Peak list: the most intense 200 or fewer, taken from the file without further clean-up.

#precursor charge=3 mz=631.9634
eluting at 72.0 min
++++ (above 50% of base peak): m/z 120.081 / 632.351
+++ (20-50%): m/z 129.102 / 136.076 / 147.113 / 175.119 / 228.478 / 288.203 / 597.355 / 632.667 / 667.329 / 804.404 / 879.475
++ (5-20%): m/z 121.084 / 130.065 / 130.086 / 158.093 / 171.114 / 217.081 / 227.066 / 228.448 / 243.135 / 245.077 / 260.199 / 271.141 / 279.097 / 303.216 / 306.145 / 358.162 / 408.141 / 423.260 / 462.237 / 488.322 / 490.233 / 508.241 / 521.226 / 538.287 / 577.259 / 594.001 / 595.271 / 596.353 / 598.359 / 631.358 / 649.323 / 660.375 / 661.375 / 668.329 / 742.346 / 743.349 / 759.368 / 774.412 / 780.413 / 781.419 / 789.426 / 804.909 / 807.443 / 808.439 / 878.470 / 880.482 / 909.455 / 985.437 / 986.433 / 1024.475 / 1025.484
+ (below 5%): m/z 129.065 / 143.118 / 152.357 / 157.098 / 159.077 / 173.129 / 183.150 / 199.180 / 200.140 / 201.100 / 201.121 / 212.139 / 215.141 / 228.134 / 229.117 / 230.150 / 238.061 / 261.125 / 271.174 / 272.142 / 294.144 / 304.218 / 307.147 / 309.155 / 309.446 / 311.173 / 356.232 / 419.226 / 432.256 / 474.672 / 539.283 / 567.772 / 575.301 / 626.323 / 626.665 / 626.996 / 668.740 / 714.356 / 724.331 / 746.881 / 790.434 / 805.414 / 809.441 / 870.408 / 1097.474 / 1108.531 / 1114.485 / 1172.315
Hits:
#1 KTYDSFQDELEDYIK	0.99
Chemical formula: C85H124N18O31
Explained intensity: 38%
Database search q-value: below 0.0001
Residues whose order the peaks leave open: K1-T2, Y3-D4
Peak annotations: y1 147.113 | y2 260.199 | y3 423.260 | y4 538.287 | y5 667.329 | y6 780.413 | y7 909.455 | y8 1024.475 | b2 230.150 | b4 508.241 | b5 595.271 | b6 742.346 | b7 870.408 | b8 985.437 | b9 1114.485 | y1-H2O 129.102 | y1-NH3 130.086 | y5-H2O 649.323 | y9-H2O++ 567.772 | b2-H2O 212.139 | b4-H2O 490.233 | b5-H2O 577.259 | b6-H2O 724.331 | internal-DEL 358.162 | internal-EDY 408.141 | internal-LEDY 521.226 | immonium F 120.081 | immonium Y 136.076 | immonium F 13C 121.084 | y5 13C 668.329 | b6 13C 743.349 | y6 13C 781.419 | b8 13C 986.433 | y8 13C 1025.484

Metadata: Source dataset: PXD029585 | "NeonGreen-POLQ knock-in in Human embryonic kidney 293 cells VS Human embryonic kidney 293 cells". Origin (species): Homo sapiens. Recorded for this sample: strain: HEK-293T; material: nuclear extract; extract: mNeonGreen-Trap immunoprecipitation. For digestion, trypsin was used. Fragment spectra were generated by HCD and measured on Orbitrap Exploris 480.